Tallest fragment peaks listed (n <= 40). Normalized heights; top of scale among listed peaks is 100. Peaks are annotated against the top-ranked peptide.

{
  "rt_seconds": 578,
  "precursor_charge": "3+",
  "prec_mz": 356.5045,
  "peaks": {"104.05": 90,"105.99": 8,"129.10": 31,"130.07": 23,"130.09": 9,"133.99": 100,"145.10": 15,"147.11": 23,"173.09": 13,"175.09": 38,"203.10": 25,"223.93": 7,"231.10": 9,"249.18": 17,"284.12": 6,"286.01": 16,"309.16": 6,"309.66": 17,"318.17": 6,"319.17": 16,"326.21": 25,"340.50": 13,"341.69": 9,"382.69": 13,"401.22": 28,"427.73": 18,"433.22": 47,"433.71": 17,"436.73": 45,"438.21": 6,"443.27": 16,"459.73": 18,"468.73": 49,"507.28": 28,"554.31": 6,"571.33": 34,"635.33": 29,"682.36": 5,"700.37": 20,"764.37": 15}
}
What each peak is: 147.11 -> y1 | 507.28 -> y4 | 635.33 -> y5 | 318.17 -> y5++ | 764.37 -> y6 | 382.69 -> y6++ | 433.22 -> y7++ | 468.73 -> y8++ | 129.10 -> y1-H2O | 130.09 -> y1-NH3 | 443.27 -> y4-CH4SO | 571.33 -> y5-CH4SO | 309.66 -> y5-NH3++ | 700.37 -> y6-CH4SO | 401.22 -> y7-CH4SO++ | 436.73 -> y8-CH4SO++ | 459.73 -> y8-H2O++ | 175.09 -> a2 | 145.10 -> int. AT-CO | 173.09 -> int. AT | 203.10 -> int. TE-CO | 231.10 -> int. TE | 104.05 -> immonium M
Interpretation: MATEQGRM[Oxidation]K
Match confidence: 99%
PTMs: oxidation on M8
Calculated monoisotopic mass: 1066.4900 Da
Organism: Homo sapiens
Order taken from the database: G6-M8

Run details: Species of origin: Homo sapiens. Sample details: material: colorectal tissue, microdissected cells (FFPE); clinical group: normal mucosa. Digested with trypsin. Fragmentation by HCD.